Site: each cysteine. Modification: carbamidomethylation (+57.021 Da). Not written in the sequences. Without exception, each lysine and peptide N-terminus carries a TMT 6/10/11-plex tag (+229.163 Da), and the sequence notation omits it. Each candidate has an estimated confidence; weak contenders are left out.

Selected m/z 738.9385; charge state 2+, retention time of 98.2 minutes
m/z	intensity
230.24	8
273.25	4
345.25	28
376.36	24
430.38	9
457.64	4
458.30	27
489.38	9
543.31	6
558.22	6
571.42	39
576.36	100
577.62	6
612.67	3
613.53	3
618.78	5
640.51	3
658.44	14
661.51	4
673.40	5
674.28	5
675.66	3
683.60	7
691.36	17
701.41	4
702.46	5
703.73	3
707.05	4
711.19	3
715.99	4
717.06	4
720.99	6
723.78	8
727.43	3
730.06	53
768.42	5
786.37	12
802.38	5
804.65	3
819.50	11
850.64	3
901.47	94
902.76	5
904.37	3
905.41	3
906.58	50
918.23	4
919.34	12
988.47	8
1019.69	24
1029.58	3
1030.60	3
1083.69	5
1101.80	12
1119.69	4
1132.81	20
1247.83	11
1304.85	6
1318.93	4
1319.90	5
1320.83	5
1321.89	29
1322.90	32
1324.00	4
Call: DLLSQDSLK [0.99]
Formula: C59[13C]8H115N13[15N]2O21
Theoretical neutral mass: 1475.8601 Da
Error: +1.6 ppm
Intensity explained: 70%
Backbone bonds with an ion: 8 of 8
Protein match: Eukaryotic translation initiation factor 3 subunit E (PAPYR_4895, A0ABQ8UM88)
Protein positions: 94-102
Observed mass: 1475.862 Da
Stretches of unproven order: none
Interpreted peaks: 576.36 y3, 901.47 b6, 730.06 p-H2O++, 906.58 y6, 571.42 b3, 345.25 b1, 458.30 b2, 1019.69 y7, 376.36 y1, 1132.81 y8, 691.36 y4, 658.44 b4, 1101.80 b8, 786.37 b5, 819.50 y5, 489.38 y2, 430.38 a2, 988.47 b7, 543.31 a3, 1083.69 b8-H2O, 768.42 b5-H2O, 673.40 y4-H2O, 640.51 b4-H2O

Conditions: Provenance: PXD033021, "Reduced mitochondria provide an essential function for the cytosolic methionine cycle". Species: Paratrimastix pyriformis. Experimental condition: material: cells; tmt channels: differential centrifugation subcellular fractions (LOPIT). Peptides were produced with trypsin as the protease. Instrument: Orbitrap Fusion; fragmentation: CID. Expect fragment mass errors of up to 0.5 m/z.